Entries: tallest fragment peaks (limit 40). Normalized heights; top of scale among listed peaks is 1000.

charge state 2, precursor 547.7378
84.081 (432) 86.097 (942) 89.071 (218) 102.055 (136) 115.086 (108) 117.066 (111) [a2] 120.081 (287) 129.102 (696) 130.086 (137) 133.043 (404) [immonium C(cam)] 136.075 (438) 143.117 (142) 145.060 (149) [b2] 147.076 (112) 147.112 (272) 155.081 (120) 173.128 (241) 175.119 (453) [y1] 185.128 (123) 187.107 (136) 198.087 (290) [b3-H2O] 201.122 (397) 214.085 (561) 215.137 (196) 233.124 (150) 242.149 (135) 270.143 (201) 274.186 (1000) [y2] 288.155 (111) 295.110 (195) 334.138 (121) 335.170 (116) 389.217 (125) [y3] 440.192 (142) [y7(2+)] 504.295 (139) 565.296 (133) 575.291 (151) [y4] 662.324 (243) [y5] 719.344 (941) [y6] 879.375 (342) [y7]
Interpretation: GSAC[+57.0215]GSWDVR
Confidence in the match: near certain
Elemental formula: C44H67N15O16S
Calculated mass: 1093.4611 Da
Error: -0.0 ppm
Share of listed intensity explained: 38%
Backbone bonds with an ion: 8 of 9
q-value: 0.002
From protein: Resistin (RETN, Q9HD89)
Position in protein: 75-84
Observed mass: 1093.461 Da

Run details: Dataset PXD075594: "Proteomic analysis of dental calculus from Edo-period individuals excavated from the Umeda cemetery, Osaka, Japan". The sample comes from Homo sapiens. Palaeoproteomic analysis of dental calculus from premodern commoners buried in an urban cemetery, used to identify dietary proteins and assess the accessibility of food items. Calculus from each individual was extracted separately, and EDTA and pellet fractions were analysed by LC-MS/MS alongside bone collagen stable isotope analysis. Proteolysis was carried out with trypsin. Fragmentation: HCD; instrument: Q Exactive Plus.